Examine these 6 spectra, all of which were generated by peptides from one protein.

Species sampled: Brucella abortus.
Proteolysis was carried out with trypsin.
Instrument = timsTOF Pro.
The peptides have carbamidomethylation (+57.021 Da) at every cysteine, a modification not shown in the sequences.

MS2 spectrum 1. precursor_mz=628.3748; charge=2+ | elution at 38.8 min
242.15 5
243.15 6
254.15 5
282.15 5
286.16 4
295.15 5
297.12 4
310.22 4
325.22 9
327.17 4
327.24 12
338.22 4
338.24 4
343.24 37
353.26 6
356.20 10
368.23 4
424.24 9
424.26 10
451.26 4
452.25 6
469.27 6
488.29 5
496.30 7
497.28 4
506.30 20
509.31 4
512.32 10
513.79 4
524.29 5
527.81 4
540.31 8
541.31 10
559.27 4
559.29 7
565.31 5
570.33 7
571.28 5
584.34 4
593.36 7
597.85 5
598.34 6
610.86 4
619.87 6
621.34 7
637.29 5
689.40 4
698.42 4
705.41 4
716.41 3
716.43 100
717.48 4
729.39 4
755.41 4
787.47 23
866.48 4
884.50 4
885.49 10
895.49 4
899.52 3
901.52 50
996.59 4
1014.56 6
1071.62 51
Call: ALGLNAPIYPVK [very high]
Annotated peaks: 716.43 [y6]; 1071.62 [y10]; 901.52 [y8]; 343.24 [y3]; 787.47 [y7]; 506.30 [y4]; 512.32 [a6]; 540.31 [b6]; 469.27 [b5]; 619.87 [parent-17^2]; 452.25 [b5-17]; 242.15 [b3]; 451.26 [y8^2]; 895.49 [b9-18]; 884.50 [y8-17]; 584.34 [y11-17^2]

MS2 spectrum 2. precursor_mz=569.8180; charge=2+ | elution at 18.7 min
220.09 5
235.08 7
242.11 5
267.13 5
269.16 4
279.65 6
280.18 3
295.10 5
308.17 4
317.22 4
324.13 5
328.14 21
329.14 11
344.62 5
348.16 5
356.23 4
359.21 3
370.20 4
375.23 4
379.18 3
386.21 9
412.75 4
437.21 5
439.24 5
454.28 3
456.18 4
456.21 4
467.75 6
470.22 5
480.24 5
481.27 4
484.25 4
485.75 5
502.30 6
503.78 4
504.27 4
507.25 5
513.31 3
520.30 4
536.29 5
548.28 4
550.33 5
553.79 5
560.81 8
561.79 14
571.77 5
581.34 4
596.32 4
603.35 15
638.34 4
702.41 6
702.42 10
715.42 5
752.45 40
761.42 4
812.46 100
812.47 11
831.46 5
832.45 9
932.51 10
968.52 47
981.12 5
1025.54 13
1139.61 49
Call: LGHEVTVIDR [very high]
Annotated peaks: 968.52 [y8]; 603.35 [y5]; 1025.54 [y9]; 702.42 [y6]; 386.21 [y3-17]; 560.81 [parent-18^2]; 502.30 [y4]; 831.46 [y7]; 437.21 [b4]; 536.29 [b5]; 504.27 [y9-18^2]; 308.17 [b3]; 280.18 [a3]

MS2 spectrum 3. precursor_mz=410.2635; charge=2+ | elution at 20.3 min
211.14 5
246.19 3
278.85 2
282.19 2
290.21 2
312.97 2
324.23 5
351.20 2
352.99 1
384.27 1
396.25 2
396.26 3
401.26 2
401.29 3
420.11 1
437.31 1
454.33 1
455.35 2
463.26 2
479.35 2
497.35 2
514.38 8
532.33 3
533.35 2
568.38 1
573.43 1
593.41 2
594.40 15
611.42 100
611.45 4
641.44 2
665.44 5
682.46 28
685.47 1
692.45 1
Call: HAPLILR [very high]
Annotated peaks: 611.42 [y5]; 682.46 [y6]; 594.40 [y5-17]; 514.38 [y4]; 324.23 [int PLI]; 665.44 [y6-17]; 401.29 [y3]; 532.33 [b5]; 401.26 [parent-18^2]; 497.35 [y4-17]; 384.27 [y3-17]

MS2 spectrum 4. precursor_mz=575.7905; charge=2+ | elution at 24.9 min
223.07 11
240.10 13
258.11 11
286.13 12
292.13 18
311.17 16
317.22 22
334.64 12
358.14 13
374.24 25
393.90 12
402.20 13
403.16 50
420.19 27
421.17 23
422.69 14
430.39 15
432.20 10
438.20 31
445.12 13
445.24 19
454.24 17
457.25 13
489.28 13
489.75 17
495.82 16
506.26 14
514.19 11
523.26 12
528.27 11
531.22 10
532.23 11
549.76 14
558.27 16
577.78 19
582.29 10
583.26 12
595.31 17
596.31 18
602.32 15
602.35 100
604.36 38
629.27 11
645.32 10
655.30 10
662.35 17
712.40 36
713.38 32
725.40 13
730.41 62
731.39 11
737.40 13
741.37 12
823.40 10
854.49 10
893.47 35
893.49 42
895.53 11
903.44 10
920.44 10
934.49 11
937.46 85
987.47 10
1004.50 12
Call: EQYQLDGIGK [very high]
Annotated peaks: 602.35 [y6]; 730.41 [y7]; 403.16 [b3-18]; 712.40 [y7-18]; 893.47 [y8]; 713.38 [y7-17]; 420.19 [int QYQ]; 374.24 [y4]; 421.17 [b3]; 317.22 [y3]; 489.28 [y5]; 240.10 [b2-18]; 1004.50 [y9-17]; 258.11 [b2]; 531.22 [b4-18]

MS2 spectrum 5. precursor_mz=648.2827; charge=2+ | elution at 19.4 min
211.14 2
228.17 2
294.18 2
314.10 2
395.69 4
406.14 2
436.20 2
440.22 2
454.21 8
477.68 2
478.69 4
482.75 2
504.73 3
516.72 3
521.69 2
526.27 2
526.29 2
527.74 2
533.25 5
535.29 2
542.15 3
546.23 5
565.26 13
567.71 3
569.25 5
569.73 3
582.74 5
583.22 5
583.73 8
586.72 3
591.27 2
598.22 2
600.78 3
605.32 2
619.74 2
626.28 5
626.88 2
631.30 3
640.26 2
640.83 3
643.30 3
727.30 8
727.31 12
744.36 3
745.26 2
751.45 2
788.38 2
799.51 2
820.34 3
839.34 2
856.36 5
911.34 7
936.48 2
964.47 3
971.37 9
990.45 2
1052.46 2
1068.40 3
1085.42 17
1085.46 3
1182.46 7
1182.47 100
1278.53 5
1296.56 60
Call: LPNDETGDCFK [very high]
Annotated peaks: 1182.47 [y10]; 1085.42 [y9]; 727.31 [b7]; 971.37 [y8]; 454.21 [y3]; 856.36 [y7]; 583.22 [y10-17^2]; 582.74 [y10-18^2]; 569.25 [b5]; 1068.40 [y9-17]; 477.68 [y8-17^2]; 440.22 [b4]; 211.14 [b2]; 294.18 [y2]; 436.20 [y3-18]; 839.34 [y7-17]

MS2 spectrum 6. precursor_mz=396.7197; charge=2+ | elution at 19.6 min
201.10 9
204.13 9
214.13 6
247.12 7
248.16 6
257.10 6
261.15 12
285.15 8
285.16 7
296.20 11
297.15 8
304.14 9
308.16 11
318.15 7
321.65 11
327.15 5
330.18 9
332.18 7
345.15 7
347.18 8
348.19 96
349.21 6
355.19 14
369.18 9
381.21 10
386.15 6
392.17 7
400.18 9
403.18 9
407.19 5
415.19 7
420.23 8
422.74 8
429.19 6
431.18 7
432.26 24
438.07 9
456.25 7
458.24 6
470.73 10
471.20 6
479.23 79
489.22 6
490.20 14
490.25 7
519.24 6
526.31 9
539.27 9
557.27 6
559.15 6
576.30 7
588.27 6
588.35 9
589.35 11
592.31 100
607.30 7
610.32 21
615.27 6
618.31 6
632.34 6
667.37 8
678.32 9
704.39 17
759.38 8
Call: SLLMSGGK [very high]
Annotated peaks: 592.31 [y6]; 348.19 [y4]; 479.23 [y5]; 261.15 [y3]; 204.13 [y2]; 330.18 [y4-18]

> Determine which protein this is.
D-amino acid dehydrogenase (dadA, Q579E2).

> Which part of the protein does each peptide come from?
LGHEVTVIDR (22-31), HAPLILR (72-78), EQYQLDGIGK (143-152), LPNDETGDCFK (192-202), SLLMSGGK (226-233), ALGLNAPIYPVK (263-274).

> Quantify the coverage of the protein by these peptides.
58/416 residues (14%).